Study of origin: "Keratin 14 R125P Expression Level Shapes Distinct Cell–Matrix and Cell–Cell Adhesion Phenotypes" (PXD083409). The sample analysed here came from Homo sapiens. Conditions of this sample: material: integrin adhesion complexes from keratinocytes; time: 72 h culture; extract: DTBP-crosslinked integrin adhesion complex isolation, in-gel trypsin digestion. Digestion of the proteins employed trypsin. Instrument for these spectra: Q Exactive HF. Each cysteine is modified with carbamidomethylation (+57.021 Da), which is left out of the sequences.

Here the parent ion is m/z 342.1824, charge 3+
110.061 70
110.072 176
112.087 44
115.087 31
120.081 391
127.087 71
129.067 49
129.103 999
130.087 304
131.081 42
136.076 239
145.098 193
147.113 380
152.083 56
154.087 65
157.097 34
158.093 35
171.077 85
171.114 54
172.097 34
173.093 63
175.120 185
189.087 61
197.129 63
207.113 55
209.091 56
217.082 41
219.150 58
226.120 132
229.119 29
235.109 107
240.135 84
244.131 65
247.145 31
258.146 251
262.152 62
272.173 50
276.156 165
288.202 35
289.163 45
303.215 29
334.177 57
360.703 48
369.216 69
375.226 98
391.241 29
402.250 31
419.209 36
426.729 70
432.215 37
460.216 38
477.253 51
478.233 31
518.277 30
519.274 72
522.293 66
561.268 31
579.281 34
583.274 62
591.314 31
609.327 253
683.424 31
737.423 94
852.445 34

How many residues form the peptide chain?
9 residues.

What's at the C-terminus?
It is lysine (K).

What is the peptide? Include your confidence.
{"ATDKSFVEK": 0.99}

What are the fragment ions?
147.113 (y1); 276.156 (y2); 375.226 (y3); 522.293 (y4); 609.327 (y5); 737.423 (y6); 369.216 (y6++); 852.445 (y7); 426.729 (y7++); 477.253 (y8++); 173.093 (b2); 129.103 (y1-H2O); 130.087 (y1-NH3); 258.146 (y2-H2O); 591.314 (y5-H2O); 360.703 (y6-NH3++); 145.098 (a2); 189.087 (TD-CO internal); 207.113 (SF-CO internal); 217.082 (TD internal); 219.150 (FV-CO internal); 229.119 (VE internal); 235.109 (SF internal); 244.131 (DK internal); 247.145 (FV internal); 334.177 (SFV internal); 478.233 (DKSF internal); 120.081 (imm. F)

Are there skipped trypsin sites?
missed=1; after K4.